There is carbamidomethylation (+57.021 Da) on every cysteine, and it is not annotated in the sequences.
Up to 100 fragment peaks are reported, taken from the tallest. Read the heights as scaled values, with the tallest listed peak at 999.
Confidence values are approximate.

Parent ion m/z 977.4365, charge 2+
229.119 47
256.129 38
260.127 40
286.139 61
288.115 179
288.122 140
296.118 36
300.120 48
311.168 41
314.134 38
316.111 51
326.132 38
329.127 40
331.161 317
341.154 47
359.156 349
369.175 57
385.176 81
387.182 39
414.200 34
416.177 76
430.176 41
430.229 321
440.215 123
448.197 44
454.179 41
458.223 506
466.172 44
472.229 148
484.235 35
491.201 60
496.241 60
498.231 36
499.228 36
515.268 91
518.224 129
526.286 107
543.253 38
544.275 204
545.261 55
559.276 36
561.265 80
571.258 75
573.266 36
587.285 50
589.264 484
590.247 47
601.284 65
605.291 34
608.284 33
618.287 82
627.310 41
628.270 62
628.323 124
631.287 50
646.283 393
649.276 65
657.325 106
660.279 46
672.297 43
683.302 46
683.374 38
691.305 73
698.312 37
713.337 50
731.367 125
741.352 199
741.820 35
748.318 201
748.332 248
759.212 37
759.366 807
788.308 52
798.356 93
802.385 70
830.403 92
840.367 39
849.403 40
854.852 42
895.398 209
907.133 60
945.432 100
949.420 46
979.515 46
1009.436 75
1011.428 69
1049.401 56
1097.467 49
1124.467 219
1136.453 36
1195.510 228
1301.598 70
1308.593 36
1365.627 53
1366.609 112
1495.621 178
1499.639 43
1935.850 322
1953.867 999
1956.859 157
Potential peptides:
1. ATGEVMGIADNFGM[+15.9949]AYYK [confident]
Elemental formula: C86H128N20O28S2
Theoretical neutral mass: 1952.8648 Da
Precursor error: -3.3 ppm
Matched intensity: 60%
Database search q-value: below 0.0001
Order not fixed by the main ion series: A1-E4, A15-K18
Explained peaks:
| m/z | ion |
|---|---|
| 229.119 | internal EV |
| 286.139 | internal GEV |
| 288.115 | internal TGE |
| 331.161 | a4 |
| 359.156 | b4 |
| 414.200 | internal IADN |
| 430.229 | a5 |
| 440.215 | b5-H2O |
| 458.223 | b5 |
| 466.172 | internal NFGM[+15.9949] |
| 544.275 | y4 |
| 561.265 | a6 |
| 571.258 | b6-H2O |
| 589.264 | b6 |
| 618.287 | a7 |
| 627.310 | y5-CH4SO |
| 628.270 | b7-H2O |
| 646.283 | b7 |
| 683.302 | y12^2+ |
| 691.305 | y5 |
| 741.352 | b8-H2O |
| 748.332 | y6 |
| 759.366 | b8 |
| 798.356 | y14^2+ |
| 830.403 | b9 |
| 895.398 | y7 |
| 945.432 | b10 |
| 1009.436 | y8 |
| 1124.467 | y9 |
| 1195.510 | y10 |
| 1308.593 | y11 |
| 1953.867 | prec |

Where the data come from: Taxon: Akkermansia muciniphila ATCC BAA-835. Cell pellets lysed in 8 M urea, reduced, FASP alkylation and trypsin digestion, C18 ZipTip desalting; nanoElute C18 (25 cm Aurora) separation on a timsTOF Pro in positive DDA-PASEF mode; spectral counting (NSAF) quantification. Sample details: strain: ATCC BAA-835; treatment: monoculture; medium: BHI base medium; material: cell pellet; time: 24 h. Proteins were proteolysed with trypsin. Spectra were acquired on timsTOF Pro.